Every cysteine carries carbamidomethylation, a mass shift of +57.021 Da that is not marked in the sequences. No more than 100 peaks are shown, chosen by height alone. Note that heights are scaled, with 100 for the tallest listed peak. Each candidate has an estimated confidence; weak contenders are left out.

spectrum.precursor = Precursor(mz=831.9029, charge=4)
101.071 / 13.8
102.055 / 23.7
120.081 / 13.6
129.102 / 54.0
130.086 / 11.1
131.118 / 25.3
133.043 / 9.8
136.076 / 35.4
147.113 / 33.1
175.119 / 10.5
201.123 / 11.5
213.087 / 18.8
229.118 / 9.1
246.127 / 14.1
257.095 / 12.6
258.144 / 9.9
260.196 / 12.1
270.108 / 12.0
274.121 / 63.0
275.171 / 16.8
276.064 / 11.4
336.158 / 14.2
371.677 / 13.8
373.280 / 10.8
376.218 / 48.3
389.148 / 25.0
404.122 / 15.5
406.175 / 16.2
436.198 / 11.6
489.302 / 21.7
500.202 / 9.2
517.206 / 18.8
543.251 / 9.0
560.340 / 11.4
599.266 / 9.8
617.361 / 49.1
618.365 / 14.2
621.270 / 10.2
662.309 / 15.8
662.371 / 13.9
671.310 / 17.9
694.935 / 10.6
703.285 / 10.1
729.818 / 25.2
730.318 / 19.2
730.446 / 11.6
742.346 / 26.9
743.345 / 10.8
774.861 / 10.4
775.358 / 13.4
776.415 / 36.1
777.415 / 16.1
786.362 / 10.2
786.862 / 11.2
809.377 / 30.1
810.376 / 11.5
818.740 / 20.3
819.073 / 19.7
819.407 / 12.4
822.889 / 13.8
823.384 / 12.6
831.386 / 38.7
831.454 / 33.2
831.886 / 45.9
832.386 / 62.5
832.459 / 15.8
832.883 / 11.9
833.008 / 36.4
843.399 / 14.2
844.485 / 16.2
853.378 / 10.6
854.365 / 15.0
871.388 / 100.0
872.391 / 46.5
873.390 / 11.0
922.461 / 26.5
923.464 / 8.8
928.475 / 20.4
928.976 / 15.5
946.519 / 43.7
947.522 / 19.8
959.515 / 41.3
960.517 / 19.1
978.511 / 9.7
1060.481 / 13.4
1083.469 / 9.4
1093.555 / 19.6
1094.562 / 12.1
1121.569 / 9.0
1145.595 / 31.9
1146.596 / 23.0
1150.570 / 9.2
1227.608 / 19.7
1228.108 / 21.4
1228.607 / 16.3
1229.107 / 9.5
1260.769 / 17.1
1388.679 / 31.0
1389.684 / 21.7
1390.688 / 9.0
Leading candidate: QREEQAEPDGTEVADKTAYLM(ox)GLNSSDLLK
P(correct): 0.99
Modifications: oxidation on M21; Formula: C139H226N38O54S; Monoisotopic mass: 3323.5827 Da; Mass error: -0.1 ppm; Explained intensity: 43%; Bond coverage: 14 of 29; Protein match: Myosin-3 (MYH3, P11055); Protein positions: 369-398; Neutral mass: 3323.582 Da; Order taken from the database: Q1-E4, P8-D9, G10-T11, E12-V13, A14-L20, G22-L23, S25-D27
Fragment matches: a1 at 101.071; immonium E at 102.055; y1-H2O at 129.102; y1-NH3 at 130.086; immonium Y at 136.076; y1 at 147.113; y2 at 260.196; int. PDG at 270.108; b5^2+ at 336.158; b6^2+ at 371.677; y3 at 373.280; b7^2+ at 436.198; int. PDGTE at 500.202; b4 at 543.251; int. PDGTEV at 599.266; b11^2+ at 621.270; y6 at 662.371; b5 at 671.310; b6 at 742.346; b6 iso1 at 743.345; y7 at 776.415; y7 iso1 at 777.415; y23^3+ at 818.740; y23^3+ iso1 at 819.073; y23^3+ iso2 at 819.407; a7 at 843.399; b7-H2O at 853.378; b7-NH3 at 854.365; b7 at 871.388; b7 iso1 at 872.391; b7 iso2 at 873.390; y17^2+ at 928.475; y17^2+ iso1 at 928.976; y9 at 946.519; y9 iso1 at 947.522; b9 at 1083.469; y10 at 1093.555; y10 iso1 at 1094.562; y21^2+ at 1121.569; y23^2+ at 1227.608; y23^2+ iso1 at 1228.108; y23^2+ iso2 at 1228.607; y23^2+ iso3 at 1229.107

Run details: Sample origin: Homo sapiens. Proteolysis was carried out with trypsin. The data were collected using HCD fragmentation.